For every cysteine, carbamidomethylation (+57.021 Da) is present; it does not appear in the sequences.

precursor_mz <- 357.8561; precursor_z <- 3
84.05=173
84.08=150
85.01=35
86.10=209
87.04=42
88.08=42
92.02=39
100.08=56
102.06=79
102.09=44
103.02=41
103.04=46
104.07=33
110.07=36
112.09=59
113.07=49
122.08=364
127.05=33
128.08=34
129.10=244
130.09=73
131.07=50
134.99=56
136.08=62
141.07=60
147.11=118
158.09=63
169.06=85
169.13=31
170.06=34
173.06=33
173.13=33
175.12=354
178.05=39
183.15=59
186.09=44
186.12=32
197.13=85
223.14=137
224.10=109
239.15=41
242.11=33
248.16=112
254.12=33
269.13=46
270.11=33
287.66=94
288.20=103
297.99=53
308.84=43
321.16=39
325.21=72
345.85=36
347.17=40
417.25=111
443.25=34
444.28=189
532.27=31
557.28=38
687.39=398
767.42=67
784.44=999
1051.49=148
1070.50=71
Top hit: EGTPLENRR - confident, 99%
Chemical formula: C43H74N16O16
Precursor mass error: -0.4 ppm
Intensity explained: 45%
Backbone bonds with an ion: 6 of 8
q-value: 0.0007
Organism: Saccharomyces cerevisiae
Peak annotations:
- y6, 784.44
- y5, 687.39
- y1, 175.12
- immonium L/I, 86.10
- immonium E-H2O, 84.05
- y3 2+, 223.14
- y4 2+, 287.66
- b2-H2O, 169.06
- a1, 102.06
- y6-NH3, 767.42
- y1-NH3, 158.09
- immonium R-NH3, 112.09
- y4-NH3, 557.28
- y7 2+, 443.25
- b3-H2O, 270.11

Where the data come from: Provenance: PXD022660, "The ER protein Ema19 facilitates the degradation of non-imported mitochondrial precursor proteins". The study's record names Chlamydomonas reinhardtii and Saccharomyces cerevisiae. Yeast grown in full glucose medium, glass-bead lysis, GFP-Trap pull-down, on-bead trypsin digest, C18 stage tips; 30 cm C18 column, 90 min gradient, Q Exactive HF, data-dependent top15 HCD. Conditions of this sample: material: cell lysate; medium: full medium with 2% glucose; extract: GFP-Trap co-immunoprecipitation, on-bead tryptic digest. The digest was prepared with trypsin. Instrument for these spectra: Q Exactive HF. Peaks come from MaxQuant's processed lists, in which most multiply charged fragments are given as 1+.